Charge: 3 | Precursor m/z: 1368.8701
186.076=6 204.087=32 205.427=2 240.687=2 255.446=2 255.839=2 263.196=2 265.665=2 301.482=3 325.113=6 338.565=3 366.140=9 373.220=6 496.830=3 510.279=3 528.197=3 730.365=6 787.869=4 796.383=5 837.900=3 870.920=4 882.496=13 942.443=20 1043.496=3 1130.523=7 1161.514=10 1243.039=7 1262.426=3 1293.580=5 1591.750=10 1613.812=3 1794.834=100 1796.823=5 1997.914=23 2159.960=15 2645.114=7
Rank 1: LANYSTPDYGHPTR, glycosylated (about 2513 Da of glycan, composition uncertain)
How sure: 0.90
Other candidates: none
Peaks accounted for: [(373.220, "y(3) +PTR"), (510.279, "y(4) +H"), (730.365, "y(6) +YG"), (942.443, "y(8) +PD"), (1043.496, "y(9) +T"), (1130.523, "y(10) +S"), (1293.580, "y(11) +Y"), (186.076, "oxonium HexNAc-H2O"), (204.087, "oxonium HexNAc"), (366.140, "oxonium HexHexNAc"), (528.197, "oxonium Hex2HexNAc"), (796.383, "Y0++"), (1161.514, "Y4++"), (1591.750, "Y0"), (1794.834, "Y1"), (1997.914, "Y2"), (2159.960, "Y3")]

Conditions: The sample originates from Saccharomyces cerevisiae. Conditions of this sample: material: affinity pull-down eluate. The digestion used trypsin. Instrument = Orbitrap Fusion Lumos. Fragments with a clear isotope pattern were recalculated as singly charged ions.